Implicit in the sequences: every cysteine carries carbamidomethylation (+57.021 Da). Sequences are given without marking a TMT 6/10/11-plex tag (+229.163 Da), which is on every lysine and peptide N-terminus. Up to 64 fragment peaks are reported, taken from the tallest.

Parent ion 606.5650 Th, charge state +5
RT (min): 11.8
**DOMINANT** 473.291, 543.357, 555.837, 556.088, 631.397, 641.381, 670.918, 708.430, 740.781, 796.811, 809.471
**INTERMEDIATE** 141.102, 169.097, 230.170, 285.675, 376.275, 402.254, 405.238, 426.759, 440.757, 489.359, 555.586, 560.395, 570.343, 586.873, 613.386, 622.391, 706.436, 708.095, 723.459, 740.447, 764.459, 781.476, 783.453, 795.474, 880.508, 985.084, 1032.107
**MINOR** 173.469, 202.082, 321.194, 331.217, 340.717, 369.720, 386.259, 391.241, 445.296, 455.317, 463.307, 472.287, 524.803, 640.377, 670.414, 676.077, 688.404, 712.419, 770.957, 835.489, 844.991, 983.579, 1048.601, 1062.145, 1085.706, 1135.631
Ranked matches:
1. TAAPAPAPPKQEAPASPKPASK: 0.99
Modified residues: only the fixed ones
Molecular formula: C126[13C]16H234N30[15N]4O37
Calculated monoisotopic mass: 3027.7892 Da
Precursor mass error: -0.2 ppm
Share of listed intensity explained: 72%
Backbone bonds with an ion: 18 of 21
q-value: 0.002
Source protein: dihydrolipoyllysine-residue succinyltransferase (CTHT_0048180, G0SAX9)
Organism: Chaetomium thermophilum
Observed mass: 3027.789 Da
Order taken from the database: K10-Q11, P17-K18, P19-A20
Ion assignments: 376.275: y1; 463.307: y2; 631.397: y4; 1085.706: y6; 543.357: y6 2+; 586.873: y7 2+; 622.391: y8 2+; 670.918: y9 2+; 706.436: y10 2+; 770.957: y11 2+; 676.077: y13 3+; 1062.145: y14 2+; 708.430: y14 3+; 740.781: y15 3+; 764.459: y16 3+; 796.811: y17 3+; 331.217: b1; 402.254: b2; 473.291: b3; 570.343: b4; 641.381: b5; 809.471: b7; 844.991: b13 2+; 613.386: y4-H2O; 445.296: a3; 781.476: a7; 141.102: internal-AP-CO; 169.097: internal-AP; 455.317: internal-PK; 712.419: internal-PKQE; 783.453: internal-PKQEA; 880.508: internal-PPKQEA; 230.170: whole tag

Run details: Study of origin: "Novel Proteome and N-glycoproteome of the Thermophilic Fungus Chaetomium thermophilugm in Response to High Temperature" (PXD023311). The specimen is from Thermochaetoides thermophila. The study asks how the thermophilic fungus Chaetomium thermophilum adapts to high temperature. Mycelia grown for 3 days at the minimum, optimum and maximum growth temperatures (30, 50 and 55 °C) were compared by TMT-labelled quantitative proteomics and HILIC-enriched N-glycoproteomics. The peptides come from proteins digested with trypsin. The mass spectrometer used was Q Exactive Plus, with HCD as the fragmentation method.